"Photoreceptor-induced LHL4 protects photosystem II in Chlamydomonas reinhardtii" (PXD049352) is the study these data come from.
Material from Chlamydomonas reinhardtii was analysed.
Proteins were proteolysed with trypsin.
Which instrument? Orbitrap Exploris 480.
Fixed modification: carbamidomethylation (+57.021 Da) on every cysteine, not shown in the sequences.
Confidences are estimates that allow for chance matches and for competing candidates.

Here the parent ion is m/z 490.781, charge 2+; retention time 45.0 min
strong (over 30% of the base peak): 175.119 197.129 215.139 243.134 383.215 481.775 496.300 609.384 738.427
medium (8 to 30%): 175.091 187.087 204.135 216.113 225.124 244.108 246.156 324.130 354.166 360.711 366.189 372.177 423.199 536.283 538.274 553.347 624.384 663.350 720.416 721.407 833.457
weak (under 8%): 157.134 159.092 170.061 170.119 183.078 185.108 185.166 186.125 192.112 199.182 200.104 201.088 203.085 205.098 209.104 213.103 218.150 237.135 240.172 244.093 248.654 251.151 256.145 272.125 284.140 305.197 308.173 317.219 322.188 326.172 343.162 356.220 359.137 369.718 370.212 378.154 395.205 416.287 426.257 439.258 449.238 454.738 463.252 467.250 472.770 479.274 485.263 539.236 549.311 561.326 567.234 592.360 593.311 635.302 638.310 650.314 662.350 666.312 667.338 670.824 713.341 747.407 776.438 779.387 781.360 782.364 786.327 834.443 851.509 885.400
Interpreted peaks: {"175.119": "y(1)", "209.104": "internal HA", "215.139": "a(2)", "225.124": "b(2)-18", "243.134": "b(2)", "246.156": "y(2)", "248.654": "y(4)^2", "251.151": "internal IH", "305.197": "y(5)^2", "322.188": "internal IHA", "354.166": "b(3)-18", "356.220": "internal LEL", "360.711": "y(6)-18^2", "366.189": "y(3)-17", "369.718": "y(6)^2", "372.177": "b(3)", "383.215": "y(3)", "426.257": "y(7)^2", "467.250": "b(4)-18", "479.274": "y(4)-17", "481.775": "parent-18^2", "485.263": "b(4)", "496.300": "y(4)", "592.360": "y(5)-17", "609.384": "y(5)", "720.416": "y(6)-18", "721.407": "y(6)-17", "738.427": "y(6)", "851.509": "y(7)"}
Likeliest peptide: ELELIHAR - very strong, 99%
Mods: none
Chemical formula: C43H73N13O13
Bond coverage: 7 of 7
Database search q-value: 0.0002
Neutral mass: 979.547 Da
Likely also present: GWDAHVLGK, 2+, precursor 491.76. Ions: y(2) 204.135, b(2) 244.108, y(3) 317.219, b(3) 359.137, y(4) 416.287, y(5) 553.347, b(5) 567.234, y(6) 624.384, b(7) 779.387